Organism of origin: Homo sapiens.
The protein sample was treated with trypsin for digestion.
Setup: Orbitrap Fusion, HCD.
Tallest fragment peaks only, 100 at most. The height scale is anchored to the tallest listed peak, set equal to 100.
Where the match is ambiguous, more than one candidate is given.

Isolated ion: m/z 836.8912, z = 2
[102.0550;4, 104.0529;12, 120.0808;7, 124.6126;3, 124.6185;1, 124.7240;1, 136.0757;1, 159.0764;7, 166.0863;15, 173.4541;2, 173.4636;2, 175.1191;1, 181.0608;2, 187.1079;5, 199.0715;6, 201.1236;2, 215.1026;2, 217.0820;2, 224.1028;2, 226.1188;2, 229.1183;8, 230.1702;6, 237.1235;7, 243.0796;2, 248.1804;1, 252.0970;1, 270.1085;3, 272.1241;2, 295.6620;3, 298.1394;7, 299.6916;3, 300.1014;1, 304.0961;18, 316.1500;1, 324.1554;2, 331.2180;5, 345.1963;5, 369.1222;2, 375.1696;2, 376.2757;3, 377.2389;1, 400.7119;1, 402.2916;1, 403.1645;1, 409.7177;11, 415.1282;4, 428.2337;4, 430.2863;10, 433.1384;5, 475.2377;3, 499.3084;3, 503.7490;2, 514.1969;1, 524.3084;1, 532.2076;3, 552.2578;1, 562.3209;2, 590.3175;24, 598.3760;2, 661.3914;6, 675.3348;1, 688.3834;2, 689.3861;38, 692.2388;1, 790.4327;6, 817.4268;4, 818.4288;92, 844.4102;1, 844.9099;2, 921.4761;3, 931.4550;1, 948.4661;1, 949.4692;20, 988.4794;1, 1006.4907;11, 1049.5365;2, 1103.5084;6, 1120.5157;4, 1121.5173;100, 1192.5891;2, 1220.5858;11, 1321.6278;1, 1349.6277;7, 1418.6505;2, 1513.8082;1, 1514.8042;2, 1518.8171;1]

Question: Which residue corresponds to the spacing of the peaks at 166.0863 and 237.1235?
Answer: Delta = 71.0372; match: alanine (A) (residue mass 71.0371).

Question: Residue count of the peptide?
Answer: The peptide is 13 residues long.

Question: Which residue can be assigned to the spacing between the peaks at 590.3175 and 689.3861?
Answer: Observed 99.0686, residue mass 99.0684, matched to valine (V).

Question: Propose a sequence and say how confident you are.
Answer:
* (+229.16)-TVC(+57.02)VEMGDVESAF [0.99]

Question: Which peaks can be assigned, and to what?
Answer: 1121.5173 [b8] | 818.4288 [b5] | 689.3861 [b4] | 590.3175 [b3] | 949.4692 [b6] | 304.0961 [internal MGD] | 166.0863 [y1] | 104.0529 [imm. M] | 1006.4907 [b7] | 1220.5858 [b9] | 430.2863 [b2] | 229.1183 [internal VE] | 1349.6277 [b10] | 159.0764 [internal SA] | 120.0808 [imm. F] | 298.1394 [internal VES-H2O] | 237.1235 [y2] | 661.3914 [a4] | 230.1702 [tag ion] | 790.4327 [a5] | 199.0715 [internal ES-H2O] | 1103.5084 [b8-H2O] | 187.1079 [internal DV-CO] | 433.1384 [internal EMGD] | 331.2180 [b1] | 102.0550 [imm. E] | 921.4761 [a6] | 1192.5891 [a9] | 215.1026 [internal DV] | 272.1241 [internal GDV] | 1418.6505 [b11-H2O] | 562.3209 [a3] | 217.0820 [internal ES] | 201.1236 [internal VE-CO] | 324.1554 [y3] | 316.1500 [internal VES] | 931.4550 [b6-H2O] | 988.4794 [b7-H2O] | 1321.6278 [a10] | 402.2916 [a2] | 403.1645 [internal MGDV]

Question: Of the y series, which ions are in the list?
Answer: y1, y2 and y3.

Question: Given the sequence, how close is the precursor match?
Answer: Using the theoretical m/z of 836.8916, one obtains an error of -0.5 ppm.

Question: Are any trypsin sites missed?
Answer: No.